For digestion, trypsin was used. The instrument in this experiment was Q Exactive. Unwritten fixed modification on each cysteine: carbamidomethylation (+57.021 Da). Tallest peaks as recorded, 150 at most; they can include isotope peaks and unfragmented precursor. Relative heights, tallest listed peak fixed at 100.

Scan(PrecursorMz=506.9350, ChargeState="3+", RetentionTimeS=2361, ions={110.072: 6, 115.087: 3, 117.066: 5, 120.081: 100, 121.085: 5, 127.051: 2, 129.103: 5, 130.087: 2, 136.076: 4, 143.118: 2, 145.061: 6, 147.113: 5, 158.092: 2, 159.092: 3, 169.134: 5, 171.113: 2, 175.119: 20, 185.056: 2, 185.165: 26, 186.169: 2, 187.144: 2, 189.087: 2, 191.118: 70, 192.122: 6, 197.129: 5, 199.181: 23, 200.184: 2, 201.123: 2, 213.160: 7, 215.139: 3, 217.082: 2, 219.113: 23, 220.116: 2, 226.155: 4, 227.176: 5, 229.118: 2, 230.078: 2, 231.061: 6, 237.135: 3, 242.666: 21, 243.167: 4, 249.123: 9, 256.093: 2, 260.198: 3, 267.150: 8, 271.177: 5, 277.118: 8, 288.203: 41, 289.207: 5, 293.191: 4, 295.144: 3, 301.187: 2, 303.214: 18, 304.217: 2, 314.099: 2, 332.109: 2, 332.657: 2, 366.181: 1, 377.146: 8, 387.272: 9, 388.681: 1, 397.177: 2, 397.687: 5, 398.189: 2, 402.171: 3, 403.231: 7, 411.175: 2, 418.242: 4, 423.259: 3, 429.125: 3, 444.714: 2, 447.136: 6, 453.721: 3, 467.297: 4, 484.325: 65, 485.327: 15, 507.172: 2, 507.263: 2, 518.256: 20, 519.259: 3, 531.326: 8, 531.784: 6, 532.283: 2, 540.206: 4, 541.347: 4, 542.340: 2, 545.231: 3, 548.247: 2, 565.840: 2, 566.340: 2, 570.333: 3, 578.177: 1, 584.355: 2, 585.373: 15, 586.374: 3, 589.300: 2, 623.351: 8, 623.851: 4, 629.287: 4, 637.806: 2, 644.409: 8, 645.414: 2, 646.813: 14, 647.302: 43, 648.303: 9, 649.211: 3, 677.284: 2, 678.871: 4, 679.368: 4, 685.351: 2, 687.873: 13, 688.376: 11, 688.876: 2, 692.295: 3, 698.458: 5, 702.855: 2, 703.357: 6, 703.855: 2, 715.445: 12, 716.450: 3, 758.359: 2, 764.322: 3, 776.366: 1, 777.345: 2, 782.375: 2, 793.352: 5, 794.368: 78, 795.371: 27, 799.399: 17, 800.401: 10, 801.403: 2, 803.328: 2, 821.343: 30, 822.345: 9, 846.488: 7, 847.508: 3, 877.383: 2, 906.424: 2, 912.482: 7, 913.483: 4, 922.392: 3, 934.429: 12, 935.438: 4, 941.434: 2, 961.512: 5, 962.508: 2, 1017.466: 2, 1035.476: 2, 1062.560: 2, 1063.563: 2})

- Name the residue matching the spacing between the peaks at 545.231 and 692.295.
  The spacing comes out at 147.064. That corresponds to phenylalanine (F), residue mass 147.068.

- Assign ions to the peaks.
  175.119: y1 +R | 288.203: y2 +I | 387.272: y3 +V | 484.325: y4 +P | 242.666: y4 2+ | 585.373: y5 +T | 293.191: y5 2+ | 698.458: y6 +I | 565.840: y9 2+ +RFE | 623.351: y10 2+ +D | 687.873: y11 2+ +E | 145.061: b2 +GS | 545.231: b5 +EDR | 692.295: b6 +F | 821.343: b7 +E | 411.175: b7 2+ | 934.429: b8 +I | 1035.476: b9 +T | 158.092: y1-NH3 | 271.177: y2-NH3 | 467.297: y4-NH3 | 678.871: y11-H2O 2+ | 127.051: b2-H2O | 256.093: b3-H2O | 803.328: b7-H2O | 402.171: b7-H2O 2+ | 1017.466: b9-H2O | 117.066: a2 | 793.352: a7 | 906.424: a8 | 169.134: internal-PV-CO | 185.165: internal-VI-CO | 187.144: internal-IT-CO | 189.087: internal-SE-CO | 197.129: internal-PV | 213.160: internal-VI | 215.139: internal-IT | 217.082: internal-SE | 249.123: internal-FE-CO | 277.118: internal-FE | 314.099: internal-SED-H2O | 332.109: internal-SED | 548.247: internal-EDRF | 120.081: imm. F | 121.085: imm. F M+1 | 186.169: internal-VI-CO M+1 | 243.167: y4 2+ M+1 | 289.207: y2 M+1 | 485.327: y4 M+1 | 566.340: y9 2+ M+1 | 586.374: y5 M+1 | 623.851: y10 2+ M+1 | 679.368: y11-H2O 2+ M+1 | 688.376: y11 2+ M+1 | 688.876: y11 2+ M+2 | 822.345: b7 M+1 | 935.438: b8 M+1

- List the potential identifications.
  GSEDRFEITPVIR 99%